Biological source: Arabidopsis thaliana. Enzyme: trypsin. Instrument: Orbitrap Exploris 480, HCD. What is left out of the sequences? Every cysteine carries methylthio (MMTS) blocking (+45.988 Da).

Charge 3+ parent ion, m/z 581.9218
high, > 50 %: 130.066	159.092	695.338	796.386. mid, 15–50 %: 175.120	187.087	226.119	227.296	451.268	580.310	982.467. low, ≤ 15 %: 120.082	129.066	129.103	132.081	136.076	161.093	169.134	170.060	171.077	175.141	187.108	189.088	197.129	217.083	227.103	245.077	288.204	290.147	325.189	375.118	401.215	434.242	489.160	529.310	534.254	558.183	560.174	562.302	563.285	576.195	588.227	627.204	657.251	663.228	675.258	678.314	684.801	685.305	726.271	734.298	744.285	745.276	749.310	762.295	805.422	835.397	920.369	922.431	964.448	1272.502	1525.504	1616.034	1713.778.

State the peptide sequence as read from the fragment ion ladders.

Converting the precursor at m/z 581.9218 (3+) to neutral mass gives 1742.744 Da.

Stepping through the y ions from the C-terminus, beginning from water plus a proton (19.018):
y1 175.120: +156.102 = R
y2 288.204: +113.084 = L/I
y3 451.268: +163.064 = Y
y4 580.310: +129.042 = E
y5 695.338: +115.028 = D
y6 796.386: +101.048 = T
y7 982.467: +186.081 = W
Delta mass, final y ion to intact peptide (MH+): 761.28 = a gap (residues unknown)

The b series is read from the N-terminus and starts from a proton (1.007):
b2 197.129: +196.122 = maybe P + V; order not shown
b3 325.189: +128.060 = Q
b5 588.227: +263.038 = maybe C(+45.99) + N; order not shown
b6 675.258: +87.031 = S
b7 762.295: +87.037 = S

The steps fix [gap 196.122]Q[gap 263.038]SSWTDEYLR, where a mass stands for residues that they leave open. Each L may be isoleucine.

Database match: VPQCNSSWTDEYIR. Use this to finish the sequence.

196.122 Da is VP, whose residues add up to 196.121.
263.038 Da is C(+45.99)N, whose residues add up to 263.040.
Calculated mass 1742.739 Da; observed 1742.744 Da.

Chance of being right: 0.99
Assignments:
| m/z | ion |
|---|---|
| 136.076 | Y immonium |
| 159.092 | W immonium |
| 169.134 | a2 |
| 175.120 | y1 |
| 189.088 | int TD-28 |
| 197.129 | b2 |
| 217.083 | int TD |
| 226.119 | int PQ |
| 245.077 | int DE |
| 288.204 | y2 |
| 325.189 | b3 |
| 375.118 | int PQC |
| 434.242 | y3-17 |
| 451.268 | y3 |
| 489.160 | int PQCN |
| 562.302 | y4-18 |
| 563.285 | y4-17 |
| 576.195 | int PQCNS |
| 580.310 | y4 |
| 588.227 | b5 |
| 657.251 | b6-18 |
| 663.228 | int PQCNSS |
| 675.258 | b6 |
| 678.314 | y5-17 |
| 695.338 | y5 |
| 734.298 | a7 |
| 744.285 | b7-18 |
| 762.295 | b7 |
| 796.386 | y6 |
| 964.448 | y7-18 |
| 982.467 | y7 |